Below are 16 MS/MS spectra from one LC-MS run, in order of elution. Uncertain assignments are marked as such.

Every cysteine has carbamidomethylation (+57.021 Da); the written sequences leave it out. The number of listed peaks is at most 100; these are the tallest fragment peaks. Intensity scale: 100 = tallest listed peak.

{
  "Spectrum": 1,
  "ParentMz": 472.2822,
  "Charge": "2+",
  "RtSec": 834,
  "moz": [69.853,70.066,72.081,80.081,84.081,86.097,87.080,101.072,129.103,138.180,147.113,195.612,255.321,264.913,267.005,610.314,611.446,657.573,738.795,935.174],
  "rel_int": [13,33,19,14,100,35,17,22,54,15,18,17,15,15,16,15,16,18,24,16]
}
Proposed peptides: unknown

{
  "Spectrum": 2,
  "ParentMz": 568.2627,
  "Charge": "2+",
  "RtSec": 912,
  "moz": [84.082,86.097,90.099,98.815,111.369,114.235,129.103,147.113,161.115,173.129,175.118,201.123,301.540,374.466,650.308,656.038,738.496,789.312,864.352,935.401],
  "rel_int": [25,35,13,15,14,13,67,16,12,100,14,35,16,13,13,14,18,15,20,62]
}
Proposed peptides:
1) TVANEACSAGR	70%
Peak labels: 175.12 y1 +R | 864.35 y8 | 935.40 y9 +A | 201.12 b2 +TV | 173.13 a2

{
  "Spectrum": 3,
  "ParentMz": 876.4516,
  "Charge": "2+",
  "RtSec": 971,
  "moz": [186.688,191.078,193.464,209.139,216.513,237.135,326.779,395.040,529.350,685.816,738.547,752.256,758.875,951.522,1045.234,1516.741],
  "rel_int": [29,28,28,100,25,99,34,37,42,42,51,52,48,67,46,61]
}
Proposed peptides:
1) HVFCEKPIDHDVKK	60%
Peak labels: 951.52 y8 | 237.14 b2 +HV | 209.14 a2

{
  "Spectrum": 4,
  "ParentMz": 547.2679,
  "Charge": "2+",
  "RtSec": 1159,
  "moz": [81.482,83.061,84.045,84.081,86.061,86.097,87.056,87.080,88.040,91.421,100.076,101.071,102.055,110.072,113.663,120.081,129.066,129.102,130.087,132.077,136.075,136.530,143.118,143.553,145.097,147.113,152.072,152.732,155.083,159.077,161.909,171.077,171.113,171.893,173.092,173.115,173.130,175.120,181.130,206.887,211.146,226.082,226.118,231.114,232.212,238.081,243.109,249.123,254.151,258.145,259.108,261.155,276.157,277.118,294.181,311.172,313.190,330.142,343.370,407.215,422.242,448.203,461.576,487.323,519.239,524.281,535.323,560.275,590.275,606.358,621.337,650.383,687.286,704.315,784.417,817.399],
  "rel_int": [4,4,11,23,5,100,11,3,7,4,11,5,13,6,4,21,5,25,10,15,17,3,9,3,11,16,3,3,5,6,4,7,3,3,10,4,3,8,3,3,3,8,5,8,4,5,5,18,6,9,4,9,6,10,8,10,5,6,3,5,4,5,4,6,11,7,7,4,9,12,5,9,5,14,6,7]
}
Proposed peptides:
1) EFINAAGDEK	90%
Precursor mass error: +11.4 ppm
Order not fixed by the main ion series: E1-F2, G7-D8
Peak labels: 147.11 y1 +K | 276.16 y2 +E | 448.20 y4 +GD | 519.24 y5 +A | 590.28 y6 +A | 704.32 y7 +N | 817.40 y8 +I | 277.12 b2 +EF | 129.10 y1-H2O | 130.09 y1-NH3 | 258.15 y2-H2O | 687.29 y7-NH3 | 259.11 b2-H2O | 102.06 a1 | 249.12 a2 | 84.05 immonium E-H2O | 84.08 immonium K-NH3 | 86.10 immonium L/I | 87.06 immonium N | 88.04 immonium D | 120.08 immonium F

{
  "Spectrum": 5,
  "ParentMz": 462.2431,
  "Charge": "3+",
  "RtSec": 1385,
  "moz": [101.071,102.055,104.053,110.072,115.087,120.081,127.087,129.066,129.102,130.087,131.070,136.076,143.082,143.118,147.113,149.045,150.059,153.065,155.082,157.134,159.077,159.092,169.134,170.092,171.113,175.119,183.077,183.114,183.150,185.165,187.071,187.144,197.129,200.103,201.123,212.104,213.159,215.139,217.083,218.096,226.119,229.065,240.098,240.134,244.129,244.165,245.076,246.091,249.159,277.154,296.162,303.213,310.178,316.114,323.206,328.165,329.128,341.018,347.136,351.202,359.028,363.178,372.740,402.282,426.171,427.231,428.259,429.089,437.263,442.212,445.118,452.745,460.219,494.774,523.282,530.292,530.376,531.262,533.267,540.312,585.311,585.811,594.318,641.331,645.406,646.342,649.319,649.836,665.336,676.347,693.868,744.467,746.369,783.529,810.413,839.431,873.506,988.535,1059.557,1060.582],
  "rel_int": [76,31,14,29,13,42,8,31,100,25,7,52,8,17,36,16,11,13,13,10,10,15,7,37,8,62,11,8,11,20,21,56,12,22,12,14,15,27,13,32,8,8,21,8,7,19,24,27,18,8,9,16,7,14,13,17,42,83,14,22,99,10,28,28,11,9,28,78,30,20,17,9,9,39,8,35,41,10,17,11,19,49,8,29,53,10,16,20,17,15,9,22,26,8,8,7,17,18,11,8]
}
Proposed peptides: not identified

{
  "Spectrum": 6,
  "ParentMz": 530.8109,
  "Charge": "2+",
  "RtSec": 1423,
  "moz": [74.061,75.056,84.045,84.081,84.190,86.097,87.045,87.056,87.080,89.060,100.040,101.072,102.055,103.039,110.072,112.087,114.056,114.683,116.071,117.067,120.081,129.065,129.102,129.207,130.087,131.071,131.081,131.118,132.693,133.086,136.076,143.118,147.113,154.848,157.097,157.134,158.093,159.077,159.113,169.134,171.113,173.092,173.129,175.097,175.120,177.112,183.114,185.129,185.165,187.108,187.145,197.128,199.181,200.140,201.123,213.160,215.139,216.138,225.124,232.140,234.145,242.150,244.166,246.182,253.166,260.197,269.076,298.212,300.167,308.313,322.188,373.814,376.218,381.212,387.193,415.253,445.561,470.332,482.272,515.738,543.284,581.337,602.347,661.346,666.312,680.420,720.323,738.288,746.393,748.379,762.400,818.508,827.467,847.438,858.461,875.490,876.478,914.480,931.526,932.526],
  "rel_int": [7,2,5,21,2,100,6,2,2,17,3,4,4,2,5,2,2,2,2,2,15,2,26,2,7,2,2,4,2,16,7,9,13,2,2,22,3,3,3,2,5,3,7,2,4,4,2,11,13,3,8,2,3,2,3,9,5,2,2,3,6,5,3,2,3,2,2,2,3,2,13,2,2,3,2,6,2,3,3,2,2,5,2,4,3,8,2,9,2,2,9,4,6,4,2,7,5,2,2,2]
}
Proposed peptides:
1) LRPDVVFSK	75%
Peak labels: 147.11 y1 +K | 234.15 y2 +S | 381.21 y3 +F | 482.27 b4 | 581.34 b5 +V | 827.47 b7 +VF | 129.10 y1-H2O | 130.09 y1-NH3 | 216.14 y2-H2O | 253.17 b2-NH3 | 84.08 immonium K-NH3 | 86.10 immonium L/I | 112.09 immonium R-NH3 | 120.08 immonium F

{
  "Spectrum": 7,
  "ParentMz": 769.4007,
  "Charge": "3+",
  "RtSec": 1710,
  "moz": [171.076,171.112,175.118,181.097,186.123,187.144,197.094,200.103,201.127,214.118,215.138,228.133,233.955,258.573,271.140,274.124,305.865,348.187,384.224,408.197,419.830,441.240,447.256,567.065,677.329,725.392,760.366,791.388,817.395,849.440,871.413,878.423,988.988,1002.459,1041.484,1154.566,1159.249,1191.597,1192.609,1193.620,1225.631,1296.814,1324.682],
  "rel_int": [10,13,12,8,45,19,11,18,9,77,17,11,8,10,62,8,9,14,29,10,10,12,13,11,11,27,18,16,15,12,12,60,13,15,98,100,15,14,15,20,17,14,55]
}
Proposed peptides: none found

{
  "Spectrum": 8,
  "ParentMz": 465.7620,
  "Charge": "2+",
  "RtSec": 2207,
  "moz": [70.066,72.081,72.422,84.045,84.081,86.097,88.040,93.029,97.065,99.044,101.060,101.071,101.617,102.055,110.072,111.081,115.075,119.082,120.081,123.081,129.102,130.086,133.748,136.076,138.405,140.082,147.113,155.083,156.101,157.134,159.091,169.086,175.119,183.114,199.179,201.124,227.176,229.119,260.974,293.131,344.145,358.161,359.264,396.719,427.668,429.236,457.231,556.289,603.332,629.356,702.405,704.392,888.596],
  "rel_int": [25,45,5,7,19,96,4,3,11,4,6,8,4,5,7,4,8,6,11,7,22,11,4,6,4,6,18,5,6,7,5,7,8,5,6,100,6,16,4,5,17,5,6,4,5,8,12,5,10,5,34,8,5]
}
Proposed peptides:
1) DIVEDLVK	75%
Peak labels: 147.11 y1 +K | 359.26 y3 +LV | 603.33 y5 +ED | 702.41 y6 +V | 229.12 b2 +DI | 457.23 b4 +VE | 129.10 y1-H2O | 130.09 y1-NH3 | 88.04 a1 | 201.12 a2 | 429.24 a4 | 344.15 VED internal | 358.16 EDL internal | 72.08 immonium V | 84.05 immonium E-H2O | 84.08 immonium K-NH3 | 86.10 immonium L/I | 102.06 immonium E

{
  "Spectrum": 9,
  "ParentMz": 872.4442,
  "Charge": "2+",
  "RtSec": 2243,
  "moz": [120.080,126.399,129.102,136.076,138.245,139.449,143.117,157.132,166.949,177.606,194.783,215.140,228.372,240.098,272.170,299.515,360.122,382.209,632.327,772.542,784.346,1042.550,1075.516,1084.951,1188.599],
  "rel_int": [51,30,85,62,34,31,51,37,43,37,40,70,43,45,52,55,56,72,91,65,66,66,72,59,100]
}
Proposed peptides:
1) QQGIELSNEIKLEDQ	60%
Peak labels: 632.33 y5 | 1075.52 y9 | 1188.60 y10 +L | 240.10 b2-NH3

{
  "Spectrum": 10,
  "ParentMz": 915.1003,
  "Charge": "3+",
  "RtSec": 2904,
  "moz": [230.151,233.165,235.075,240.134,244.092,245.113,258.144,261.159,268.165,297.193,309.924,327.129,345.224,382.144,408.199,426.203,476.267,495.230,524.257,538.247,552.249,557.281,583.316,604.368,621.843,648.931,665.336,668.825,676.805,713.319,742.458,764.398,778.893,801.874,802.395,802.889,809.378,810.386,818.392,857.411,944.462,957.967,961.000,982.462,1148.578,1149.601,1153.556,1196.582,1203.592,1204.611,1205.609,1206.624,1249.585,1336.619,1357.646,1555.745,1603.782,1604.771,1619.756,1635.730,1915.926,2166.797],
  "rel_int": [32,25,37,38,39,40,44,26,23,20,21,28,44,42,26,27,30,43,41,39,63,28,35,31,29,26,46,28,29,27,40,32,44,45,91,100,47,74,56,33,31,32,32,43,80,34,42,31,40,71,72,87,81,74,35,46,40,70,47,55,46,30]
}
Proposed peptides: no peptide assigned

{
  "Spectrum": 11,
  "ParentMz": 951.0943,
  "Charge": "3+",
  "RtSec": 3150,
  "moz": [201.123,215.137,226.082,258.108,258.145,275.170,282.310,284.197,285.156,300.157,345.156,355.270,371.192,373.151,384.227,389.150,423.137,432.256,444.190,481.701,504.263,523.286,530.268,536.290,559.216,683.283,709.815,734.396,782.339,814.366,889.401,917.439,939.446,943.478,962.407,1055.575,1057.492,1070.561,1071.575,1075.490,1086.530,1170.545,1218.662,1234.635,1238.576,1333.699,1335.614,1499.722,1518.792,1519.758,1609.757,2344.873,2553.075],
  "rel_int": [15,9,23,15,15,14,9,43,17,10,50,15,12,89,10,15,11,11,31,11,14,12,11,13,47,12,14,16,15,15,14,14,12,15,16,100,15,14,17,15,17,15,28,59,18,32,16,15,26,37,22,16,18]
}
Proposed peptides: not identified

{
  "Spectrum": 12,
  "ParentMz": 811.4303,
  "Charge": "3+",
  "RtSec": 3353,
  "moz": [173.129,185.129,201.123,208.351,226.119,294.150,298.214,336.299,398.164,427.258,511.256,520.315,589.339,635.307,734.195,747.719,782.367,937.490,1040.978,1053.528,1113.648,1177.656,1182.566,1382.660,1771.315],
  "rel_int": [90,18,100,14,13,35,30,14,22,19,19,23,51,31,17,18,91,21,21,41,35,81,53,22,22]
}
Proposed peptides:
1) IALLEPGENITVEGTLFNSGTEK	90%
Precursor mass error: +8.6 ppm
Order not fixed by the main ion series: I1-A2, L4-N9, T11-V12, G14-L16, N18-K23
Peak labels: 635.31 y6 | 782.37 y7 +F | 1053.53 y10 +GTL | 1182.57 y11 +E | 1382.66 y13 +TV | 185.13 b2 +IA | 298.21 b3 +L | 937.49 b9 | 398.16 PGEN internal | 427.26 ALLE internal | 511.26 PGENI internal

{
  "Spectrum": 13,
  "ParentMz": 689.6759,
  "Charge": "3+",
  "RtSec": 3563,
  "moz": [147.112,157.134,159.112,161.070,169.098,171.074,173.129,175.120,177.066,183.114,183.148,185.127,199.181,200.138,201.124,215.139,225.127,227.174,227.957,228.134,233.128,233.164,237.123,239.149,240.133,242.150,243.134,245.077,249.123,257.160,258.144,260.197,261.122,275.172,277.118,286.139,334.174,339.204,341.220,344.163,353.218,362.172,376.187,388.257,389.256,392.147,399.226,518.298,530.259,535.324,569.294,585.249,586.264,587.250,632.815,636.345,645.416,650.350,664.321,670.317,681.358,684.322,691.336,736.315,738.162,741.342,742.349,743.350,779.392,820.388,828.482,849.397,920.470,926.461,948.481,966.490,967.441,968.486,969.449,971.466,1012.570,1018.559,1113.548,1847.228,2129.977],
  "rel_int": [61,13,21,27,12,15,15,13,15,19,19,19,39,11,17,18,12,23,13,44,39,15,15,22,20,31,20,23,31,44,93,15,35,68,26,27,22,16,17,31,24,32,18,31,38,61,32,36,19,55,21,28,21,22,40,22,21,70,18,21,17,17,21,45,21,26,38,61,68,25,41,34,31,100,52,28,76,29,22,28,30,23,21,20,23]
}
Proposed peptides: no confident match

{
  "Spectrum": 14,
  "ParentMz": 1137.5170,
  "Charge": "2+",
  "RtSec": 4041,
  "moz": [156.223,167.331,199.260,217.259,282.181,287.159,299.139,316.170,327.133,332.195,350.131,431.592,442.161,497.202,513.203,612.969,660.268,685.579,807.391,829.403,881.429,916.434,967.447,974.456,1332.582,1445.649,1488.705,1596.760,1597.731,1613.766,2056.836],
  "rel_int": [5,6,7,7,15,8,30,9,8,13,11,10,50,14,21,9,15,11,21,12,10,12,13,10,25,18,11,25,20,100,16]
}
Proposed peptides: no confident match

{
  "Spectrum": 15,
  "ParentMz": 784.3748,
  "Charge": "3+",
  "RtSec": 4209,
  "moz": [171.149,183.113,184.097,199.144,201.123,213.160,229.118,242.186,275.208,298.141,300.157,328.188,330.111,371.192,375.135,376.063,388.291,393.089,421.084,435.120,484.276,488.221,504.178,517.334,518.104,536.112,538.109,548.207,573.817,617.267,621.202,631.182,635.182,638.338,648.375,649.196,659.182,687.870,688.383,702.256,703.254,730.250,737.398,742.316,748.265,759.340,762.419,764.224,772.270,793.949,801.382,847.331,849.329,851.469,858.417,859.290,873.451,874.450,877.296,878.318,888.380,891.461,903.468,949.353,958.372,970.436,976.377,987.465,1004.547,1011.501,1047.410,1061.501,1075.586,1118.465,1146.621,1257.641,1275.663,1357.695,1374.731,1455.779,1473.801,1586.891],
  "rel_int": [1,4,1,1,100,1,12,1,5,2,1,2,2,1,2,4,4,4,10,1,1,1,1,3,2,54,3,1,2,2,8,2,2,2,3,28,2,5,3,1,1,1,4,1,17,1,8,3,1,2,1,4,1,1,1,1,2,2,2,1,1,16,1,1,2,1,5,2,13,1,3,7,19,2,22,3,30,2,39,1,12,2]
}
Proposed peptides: not identified

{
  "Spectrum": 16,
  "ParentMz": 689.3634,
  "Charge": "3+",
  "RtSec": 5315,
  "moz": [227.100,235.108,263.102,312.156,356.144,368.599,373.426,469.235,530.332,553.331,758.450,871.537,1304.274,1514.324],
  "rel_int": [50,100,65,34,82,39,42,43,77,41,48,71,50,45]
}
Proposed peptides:
1) DFTPEEISYLLDLAAQLK	60%
Peak labels: 530.33 y5 | 758.45 y7 +DL | 871.54 y8 +L | 263.10 b2 +DF | 235.11 a2 | 227.10 PE internal | 356.14 PEE internal

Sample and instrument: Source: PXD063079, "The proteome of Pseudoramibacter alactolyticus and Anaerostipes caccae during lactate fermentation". Organisms in this study: Anaerostipes caccae and Pseudoramibacter alactolyticus. The sample: material: cells; time: mid-exponential phase. Peptides were generated by digestion with trypsin. The mass spectrometer used was Q Exactive, with HCD as the fragmentation method.